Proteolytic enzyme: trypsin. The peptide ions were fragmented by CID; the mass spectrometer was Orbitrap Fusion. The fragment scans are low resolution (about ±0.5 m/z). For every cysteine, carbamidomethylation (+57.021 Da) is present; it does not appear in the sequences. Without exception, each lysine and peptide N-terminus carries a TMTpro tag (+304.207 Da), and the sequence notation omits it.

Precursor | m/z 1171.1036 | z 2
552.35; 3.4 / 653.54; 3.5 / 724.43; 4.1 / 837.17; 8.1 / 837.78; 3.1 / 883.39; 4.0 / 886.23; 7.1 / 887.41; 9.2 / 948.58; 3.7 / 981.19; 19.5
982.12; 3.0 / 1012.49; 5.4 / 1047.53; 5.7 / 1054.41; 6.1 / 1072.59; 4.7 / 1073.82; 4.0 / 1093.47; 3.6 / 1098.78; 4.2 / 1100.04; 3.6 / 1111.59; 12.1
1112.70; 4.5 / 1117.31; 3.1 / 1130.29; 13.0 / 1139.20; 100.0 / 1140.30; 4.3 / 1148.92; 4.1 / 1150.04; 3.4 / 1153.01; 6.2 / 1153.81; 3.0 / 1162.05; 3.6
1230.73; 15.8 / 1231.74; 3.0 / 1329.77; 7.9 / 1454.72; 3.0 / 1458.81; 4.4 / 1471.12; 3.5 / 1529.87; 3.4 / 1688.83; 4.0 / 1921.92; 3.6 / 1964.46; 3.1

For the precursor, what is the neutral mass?
With 1.00728 as the proton mass, (m/z − 1.00728) × 2 = 2340.193 Da.

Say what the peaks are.
552.35 -> y2; 653.54 -> y3; 724.43 -> y4; 883.39 -> b6; 887.41 -> y5; 1012.49 -> b7; 1072.59 -> y7; 1093.47 -> b8-H2O; 1111.59 -> b8; 1112.70 -> b8 M+1; 1162.05 -> prec-H2O(2+); 1230.73 -> y9; 1231.74 -> y9 M+1; 1329.77 -> y10; 1454.72 -> b12; 1458.81 -> y11; 1529.87 -> y12; 1688.83 -> b14; 1921.92 -> y16

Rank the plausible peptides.
DSM(ox)SAAEVGTGQYATTK
Estimated confidence: firm, 99%